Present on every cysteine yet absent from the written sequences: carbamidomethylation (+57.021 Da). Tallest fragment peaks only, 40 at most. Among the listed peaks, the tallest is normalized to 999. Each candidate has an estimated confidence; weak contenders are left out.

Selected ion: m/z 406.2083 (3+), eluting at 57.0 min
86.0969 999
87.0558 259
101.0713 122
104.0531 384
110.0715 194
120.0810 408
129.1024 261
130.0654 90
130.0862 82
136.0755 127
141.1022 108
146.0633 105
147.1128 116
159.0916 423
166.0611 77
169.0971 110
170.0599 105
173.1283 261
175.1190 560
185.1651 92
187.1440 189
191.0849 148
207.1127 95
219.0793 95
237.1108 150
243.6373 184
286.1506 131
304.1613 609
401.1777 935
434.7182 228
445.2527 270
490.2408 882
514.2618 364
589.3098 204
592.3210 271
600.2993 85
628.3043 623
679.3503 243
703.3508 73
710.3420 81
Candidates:
* REDINVWER (confident)
PTMs: none
Elemental formula: C52H81N17O17
Explained intensity: 59%
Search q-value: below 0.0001
Stretches of unproven order: R1-E2
Peak assignments: 86.10: imm(L/I); 87.06: imm(N); 159.09: imm(W); 175.12: y1+; 237.11: y3-NH3++; 286.15: b2+; 304.16: y2+; 401.18: b3+; 490.24: y3+; 514.26: b4+; 589.31: y4+; 628.30: b5+; 703.35: y5+; 710.34: b6-NH3+

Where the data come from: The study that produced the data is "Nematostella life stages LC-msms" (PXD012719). Derived from Nematostella vectensis. The sample was digested using trypsin. Instrument: Q Exactive, HCD.